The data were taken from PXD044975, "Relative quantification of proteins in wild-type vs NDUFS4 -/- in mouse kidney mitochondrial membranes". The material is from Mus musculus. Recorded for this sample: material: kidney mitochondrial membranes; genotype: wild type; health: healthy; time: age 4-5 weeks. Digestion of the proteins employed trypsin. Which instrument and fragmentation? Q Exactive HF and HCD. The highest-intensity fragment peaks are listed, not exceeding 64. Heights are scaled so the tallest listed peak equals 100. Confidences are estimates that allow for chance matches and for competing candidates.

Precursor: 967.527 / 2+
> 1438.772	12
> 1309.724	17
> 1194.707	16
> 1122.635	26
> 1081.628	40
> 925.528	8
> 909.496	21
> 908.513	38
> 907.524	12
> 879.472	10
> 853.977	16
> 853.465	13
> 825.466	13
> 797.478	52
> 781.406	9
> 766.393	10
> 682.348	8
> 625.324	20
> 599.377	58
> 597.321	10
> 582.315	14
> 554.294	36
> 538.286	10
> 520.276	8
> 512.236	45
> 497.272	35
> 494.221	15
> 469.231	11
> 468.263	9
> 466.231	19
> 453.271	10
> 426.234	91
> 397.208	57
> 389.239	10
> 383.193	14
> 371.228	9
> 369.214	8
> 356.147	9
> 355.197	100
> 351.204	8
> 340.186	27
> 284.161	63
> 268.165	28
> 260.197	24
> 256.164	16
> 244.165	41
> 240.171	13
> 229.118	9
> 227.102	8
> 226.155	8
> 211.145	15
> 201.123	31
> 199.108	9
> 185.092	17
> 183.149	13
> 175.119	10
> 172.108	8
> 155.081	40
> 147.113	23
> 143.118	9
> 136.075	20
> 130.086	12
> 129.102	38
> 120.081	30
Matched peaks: 129.102 [y1-H2O]; 130.086 [y1-NH3]; 147.113 [y1]; 201.123 [a2]; 229.118 [b2]; 260.197 [y2]; 268.165 [LPG internal]; 340.186 [PLE internal]; 355.197 [a4]; 371.228 [y3-H2O]; 383.193 [b4]; 389.239 [y3]; 397.208 [PGLE internal]; 426.234 [VQPT internal]; 453.271 [PLEL internal]; 512.236 [PGLED internal]; 538.286 [PTPLE internal]; 597.321 [a6]; 599.377 [y5]; 625.324 [b6]; 797.478 [y7]; 853.465 [y16 2+]; 907.524 [y8-H2O]; 908.513 [y8-NH3]; 925.528 [y8]; 1081.628 [y10]; 1194.707 [y11]; 1309.724 [y12]; 1438.772 [y13]
Interpretation: DLPGLEDLGVQPTPLELK 99%
PTMs: none; Calculated mass: 1933.0408 Da; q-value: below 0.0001; Precursor neutral mass: 1933.039 Da; Specificity: one end was not made by the enzyme; Order not fixed by the main ion series: D1-L2, P3-G4, G9-V10, P12-T13, P14-L15